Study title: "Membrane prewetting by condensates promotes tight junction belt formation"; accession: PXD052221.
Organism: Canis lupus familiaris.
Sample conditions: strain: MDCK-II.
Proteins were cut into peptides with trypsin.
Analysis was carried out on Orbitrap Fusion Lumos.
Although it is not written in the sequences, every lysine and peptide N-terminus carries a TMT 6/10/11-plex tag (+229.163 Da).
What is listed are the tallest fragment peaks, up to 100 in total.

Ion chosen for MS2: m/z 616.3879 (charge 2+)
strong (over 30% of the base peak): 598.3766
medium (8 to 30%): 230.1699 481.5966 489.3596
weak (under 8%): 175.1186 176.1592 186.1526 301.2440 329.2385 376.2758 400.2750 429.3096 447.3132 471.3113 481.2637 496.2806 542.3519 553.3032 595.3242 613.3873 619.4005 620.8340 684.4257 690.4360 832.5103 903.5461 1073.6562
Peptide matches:
1. VAAAAATAK | 90%
Molecular formula: C49[13C]8H100N12[15N]2O15 | Precursor error: -7.2 ppm | Species: Canis lupus | Cleavage: one end was not made by the enzyme
Explained peaks: y1 at 376.2758, y2 at 447.3132, y4 at 619.4005, y5 at 690.4360, y7 at 832.5103, y8 at 903.5461, b1 at 329.2385, b2 at 400.2750, b3 at 471.3113, b4 at 542.3519, b5 at 613.3873, b6 at 684.4257, a1 at 301.2440, whole tag at 230.1699